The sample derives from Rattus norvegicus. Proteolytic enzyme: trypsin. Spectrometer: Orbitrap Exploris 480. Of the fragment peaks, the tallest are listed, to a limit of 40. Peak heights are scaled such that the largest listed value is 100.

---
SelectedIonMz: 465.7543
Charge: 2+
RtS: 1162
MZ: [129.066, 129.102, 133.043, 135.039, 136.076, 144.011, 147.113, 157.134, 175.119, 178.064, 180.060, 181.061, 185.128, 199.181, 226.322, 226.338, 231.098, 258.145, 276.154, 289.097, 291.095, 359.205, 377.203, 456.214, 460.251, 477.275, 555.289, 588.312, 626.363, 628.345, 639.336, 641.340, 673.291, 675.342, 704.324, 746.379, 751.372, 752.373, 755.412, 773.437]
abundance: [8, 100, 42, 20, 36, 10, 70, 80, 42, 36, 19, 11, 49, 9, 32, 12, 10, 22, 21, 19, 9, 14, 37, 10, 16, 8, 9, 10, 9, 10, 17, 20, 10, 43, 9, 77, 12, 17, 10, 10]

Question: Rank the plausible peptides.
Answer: ALASQTPSR
ID confidence: secure
Not ruled out: none

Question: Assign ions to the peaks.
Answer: 175.119 (y1 +R); 359.205 (y3 +PS); 460.251 (y4 +T); 588.312 (y5 +Q); 675.342 (y6 +S); 746.379 (y7 +A); 185.128 (b2 +AL); 157.134 (a2)

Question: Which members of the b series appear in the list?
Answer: b2.

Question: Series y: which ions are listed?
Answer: y1, y3, y4, y5, y6 and y7.

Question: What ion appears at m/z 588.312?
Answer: m/z 588.312 represents y5, namely the last 5 residues (QTPSR), charge 1+.

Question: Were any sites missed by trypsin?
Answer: No, none.